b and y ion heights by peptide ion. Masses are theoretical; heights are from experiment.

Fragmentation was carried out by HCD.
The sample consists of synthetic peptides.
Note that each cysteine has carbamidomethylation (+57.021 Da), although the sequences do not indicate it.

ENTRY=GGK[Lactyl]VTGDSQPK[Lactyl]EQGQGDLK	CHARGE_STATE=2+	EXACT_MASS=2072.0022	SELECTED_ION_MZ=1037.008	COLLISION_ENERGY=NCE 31
mass  RA [%]  Ion
147.113  11  y1
260.197  18  y2
315.166  100  b3
375.224  1  y3
414.235  16  b4
432.245  17  y4
515.282  16  b5
572.304  2  b6
586.301  7  y10++
617.325  21  y6
687.331  8  b7
693.847  1  y12++
745.384  11  y7
751.360  1  y13++
757.360  2  b14++
774.363  6  b8
779.871  3  y14++
830.395  2  y15++
874.427  15  y8
879.929  4  y16++
902.421  11  b9
999.474  1  b10
1074.543  6  y9
1171.595  72  y10
1199.590  3  b11
1299.654  3  y11
1328.633  3  b12
1386.686  11  y12
1456.691  2  b13
1501.713  4  y13
1558.734  19  y14
1641.771  5  b15
1659.782  20  y15
1758.850  13  y16
1813.820  1  b17

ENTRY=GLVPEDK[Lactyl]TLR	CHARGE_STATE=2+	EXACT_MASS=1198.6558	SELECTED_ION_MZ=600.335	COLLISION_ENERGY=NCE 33
mass  RA [%]  Ion
171.113  21  b2
175.119  7  y1
270.181  6  b3
288.203  2  y2
389.251  3  y3
406.213  8  b7++
456.737  2  b8++
465.748  70  y7++
515.282  2  y8++
589.367  12  y4
704.394  20  y5
833.436  19  y6
912.467  2  b8
930.489  100  y7
1029.557  3  y8

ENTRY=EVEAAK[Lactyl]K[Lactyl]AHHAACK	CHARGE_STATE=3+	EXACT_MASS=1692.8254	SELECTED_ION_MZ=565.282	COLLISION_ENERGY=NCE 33
mass  RA [%]  Ion
147.113  52  y1
229.118  100  b2
358.161  22  b3
429.198  6  b4
486.256  7  b8++

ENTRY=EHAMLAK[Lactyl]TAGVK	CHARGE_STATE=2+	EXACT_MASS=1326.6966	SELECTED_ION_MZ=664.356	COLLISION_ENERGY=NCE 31
mass  RA [%]  Ion
147.113  29  y1
246.181  8  y2
267.109  100  b2
303.203  14  y3
338.146  60  b3
373.724  1  y7++
374.240  16  y4
427.215  4  b7++
469.186  12  b4
475.287  20  y5
477.739  1  b8++
541.769  2  b10++
582.270  7  b5
591.303  1  b11++
599.834  27  y11++
653.308  8  b6
675.404  21  y6
746.441  41  y7
853.424  4  b7
859.525  39  y8
954.471  1  b8
990.565  47  y9
1025.508  1  b9
1061.602  75  y10
1082.530  6  b10
1181.598  1  b11

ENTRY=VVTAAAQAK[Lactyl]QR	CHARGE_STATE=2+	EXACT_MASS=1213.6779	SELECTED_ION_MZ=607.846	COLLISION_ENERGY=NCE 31
mass  RA [%]  Ion
175.119  16  y1
199.144  66  b2
300.192  25  b3
303.178  15  y2
351.698  4  y5++
371.229  9  b4
387.217  5  y6++
422.735  3  y7++
442.266  8  b5
458.254  2  y8++
503.294  25  y3
508.778  4  y9++
513.303  3  b6
558.312  1  y10++
574.331  46  y4
641.362  1  b7
702.389  53  y5
712.399  1  b8
773.426  79  y6
844.464  83  y7
912.515  1  b9
915.501  46  y8
1016.548  100  y9
1040.573  1  b10
1115.617  4  y10

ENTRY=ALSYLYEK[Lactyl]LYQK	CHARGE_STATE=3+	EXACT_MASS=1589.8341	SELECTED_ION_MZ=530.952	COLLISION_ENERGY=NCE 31
mass  RA [%]  Ion
138.089  2  y2++
147.113  100  y1
185.128  88  b2
272.160  48  b3
275.171  53  y2
435.224  30  b4
438.235  78  y3
522.274  29  y7++
548.308  8  b5
551.319  53  y4
711.371  22  b6
751.435  55  y5
880.477  49  y6
1040.530  5  b8
1043.541  47  y7
1156.625  35  y8

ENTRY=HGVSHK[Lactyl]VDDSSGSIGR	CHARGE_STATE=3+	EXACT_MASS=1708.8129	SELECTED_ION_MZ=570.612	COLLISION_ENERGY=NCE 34
mass  RA [%]  Ion
175.119  15  y1
195.088  14  b2
232.140  6  y2
259.627  4  b5++
294.156  9  b3
345.224  4  y3
359.685  87  b6++
381.188  11  b4
409.219  16  b7++
432.257  6  y4
466.733  21  b8++
489.278  24  y5
518.247  34  b5
524.246  18  b9++
567.762  3  b10++
576.310  35  y6
596.794  2  y11++
611.278  1  b11++
639.789  2  b12++
663.342  55  y7
665.323  6  y12++
683.305  1  b13++
708.839  4  y13++
718.363  13  b6
778.369  45  y8
786.884  12  y15++
817.432  3  b7
893.396  100  y9
932.458  2  b8
992.464  61  y10
1047.485  1  b9
1192.580  15  y11
1329.639  1  y12

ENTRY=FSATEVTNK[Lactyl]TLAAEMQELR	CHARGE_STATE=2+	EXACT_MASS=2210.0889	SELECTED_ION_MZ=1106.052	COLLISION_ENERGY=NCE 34
mass  RA [%]  Ion
175.119  31  y1
235.108  12  b2
288.203  31  y2
306.145  5  b3
407.193  8  b4
417.246  11  y3
536.235  10  b5
545.304  12  y4
635.304  4  b6
676.345  37  y5
736.351  2  b7
738.380  2  y12++
805.387  32  y6
850.394  2  b8
876.424  63  y7
947.461  84  y8
1032.518  3  y18++
1050.510  5  b9
1060.546  61  y9
1161.593  100  y10
1361.709  43  y11
1475.752  49  y12
1576.800  92  y13
1675.868  26  y14
1804.911  9  y15

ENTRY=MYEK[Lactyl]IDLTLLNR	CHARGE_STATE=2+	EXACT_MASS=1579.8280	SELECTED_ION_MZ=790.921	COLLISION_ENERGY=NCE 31
mass  RA [%]  Ion
175.119  34  y1
289.162  14  y2
295.111  35  b2
402.246  15  y3
424.154  16  b3
515.330  13  y4
579.348  4  y9++
616.378  29  y5
624.270  22  b4
725.401  2  y11++
729.462  28  y6
737.354  11  b5
844.489  100  y7
852.381  1  b6
957.573  61  y8
965.465  1  b7
1066.513  4  b8
1157.689  36  y9
1286.731  27  y10